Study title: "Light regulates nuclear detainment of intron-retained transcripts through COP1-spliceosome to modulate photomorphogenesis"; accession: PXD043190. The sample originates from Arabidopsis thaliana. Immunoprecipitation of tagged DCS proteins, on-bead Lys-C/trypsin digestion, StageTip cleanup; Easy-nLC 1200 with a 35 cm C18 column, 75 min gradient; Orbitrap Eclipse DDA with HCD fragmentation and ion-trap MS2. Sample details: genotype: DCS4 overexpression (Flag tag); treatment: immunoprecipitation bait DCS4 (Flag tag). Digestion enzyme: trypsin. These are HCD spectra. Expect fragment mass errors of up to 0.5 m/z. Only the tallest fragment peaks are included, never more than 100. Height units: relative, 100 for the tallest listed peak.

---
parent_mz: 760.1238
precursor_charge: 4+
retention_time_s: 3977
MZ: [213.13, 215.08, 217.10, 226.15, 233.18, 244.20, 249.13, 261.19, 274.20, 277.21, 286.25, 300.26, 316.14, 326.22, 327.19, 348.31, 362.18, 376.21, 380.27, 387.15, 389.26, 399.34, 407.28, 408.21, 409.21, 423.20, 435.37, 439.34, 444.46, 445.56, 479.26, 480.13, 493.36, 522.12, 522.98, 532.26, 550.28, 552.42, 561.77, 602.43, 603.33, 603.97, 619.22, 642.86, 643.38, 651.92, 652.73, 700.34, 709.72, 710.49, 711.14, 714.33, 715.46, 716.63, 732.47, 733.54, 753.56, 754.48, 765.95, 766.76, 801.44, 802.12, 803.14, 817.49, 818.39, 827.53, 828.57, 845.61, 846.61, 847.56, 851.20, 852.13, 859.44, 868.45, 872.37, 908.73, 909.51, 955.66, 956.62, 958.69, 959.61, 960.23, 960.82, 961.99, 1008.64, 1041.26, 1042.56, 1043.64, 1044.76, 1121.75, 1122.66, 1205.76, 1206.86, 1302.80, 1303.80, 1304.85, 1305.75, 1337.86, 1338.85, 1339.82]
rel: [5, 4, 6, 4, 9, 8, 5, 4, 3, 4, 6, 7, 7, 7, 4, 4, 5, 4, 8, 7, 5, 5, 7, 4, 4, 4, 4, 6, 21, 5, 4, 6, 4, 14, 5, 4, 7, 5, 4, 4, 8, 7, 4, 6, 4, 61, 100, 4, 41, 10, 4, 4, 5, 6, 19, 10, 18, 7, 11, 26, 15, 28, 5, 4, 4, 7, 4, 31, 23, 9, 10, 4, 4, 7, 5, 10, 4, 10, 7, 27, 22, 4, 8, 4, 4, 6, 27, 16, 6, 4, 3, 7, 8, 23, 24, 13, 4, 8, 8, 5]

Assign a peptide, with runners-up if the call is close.
* DKYPDLIIYTDVALDPYSSDGHDGIVR (prob. 0.99)

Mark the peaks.
244.20 (b2), 407.28 (b3), 444.46 (y4), 445.56 (y4+i), 522.12 (y10^2), 602.43 (b5-NH3), 651.92 (y12^2), 709.72 (y13^2), 715.46 (b6-NH3), 732.47 (b6), 733.54 (b6+i), 753.56 (y7), 765.95 (y14^2), 845.61 (b7), 851.20 (y16^2), 908.73 (y17^2), 955.66 (y9), 956.62 (y9+i), 958.69 (b8), 1042.56 (y10), 1043.64 (y10+i), 1121.75 (b9), 1122.66 (b9+i), 1302.80 (y12), 1337.86 (b11), 1338.85 (b11+i)

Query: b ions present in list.
b2, b3, b6, b7, b8, b9 and b11.